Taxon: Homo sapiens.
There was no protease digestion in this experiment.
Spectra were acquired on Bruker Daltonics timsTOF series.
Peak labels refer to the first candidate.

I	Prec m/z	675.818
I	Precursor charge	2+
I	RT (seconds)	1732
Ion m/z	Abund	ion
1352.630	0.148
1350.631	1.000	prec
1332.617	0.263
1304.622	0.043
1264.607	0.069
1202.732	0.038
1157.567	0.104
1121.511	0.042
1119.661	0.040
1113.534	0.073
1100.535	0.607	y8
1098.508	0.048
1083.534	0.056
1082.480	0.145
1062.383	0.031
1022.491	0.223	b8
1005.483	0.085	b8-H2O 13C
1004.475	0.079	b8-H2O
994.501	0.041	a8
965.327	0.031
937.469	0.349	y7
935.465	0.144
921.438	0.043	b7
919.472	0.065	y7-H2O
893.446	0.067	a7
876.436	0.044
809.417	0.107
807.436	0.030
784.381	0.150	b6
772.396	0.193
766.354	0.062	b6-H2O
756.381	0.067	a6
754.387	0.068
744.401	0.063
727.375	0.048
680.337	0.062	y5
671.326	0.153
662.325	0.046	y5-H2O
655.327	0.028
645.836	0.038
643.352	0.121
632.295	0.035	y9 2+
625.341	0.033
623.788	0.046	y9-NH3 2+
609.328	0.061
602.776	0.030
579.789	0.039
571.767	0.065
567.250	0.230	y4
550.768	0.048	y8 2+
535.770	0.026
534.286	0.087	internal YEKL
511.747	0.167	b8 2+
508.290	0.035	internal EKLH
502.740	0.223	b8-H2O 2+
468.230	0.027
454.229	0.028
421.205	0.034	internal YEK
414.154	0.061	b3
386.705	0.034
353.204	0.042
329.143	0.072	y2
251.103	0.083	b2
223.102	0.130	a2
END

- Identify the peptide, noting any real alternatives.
  SYYEKLHTYF
ID confidence: 99%
Could also be: none found

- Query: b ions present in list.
  b2, b3, b6, b7 and b8.

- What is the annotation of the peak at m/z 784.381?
  Peak m/z 784.381 -> b6: the first 6 residues (SYYEKL), charge 1+.

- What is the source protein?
  Integrin beta-4 (ITGB4, P16144), residues 331 to 340.

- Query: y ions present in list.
  y2, y4, y5, y7, y8 and y9.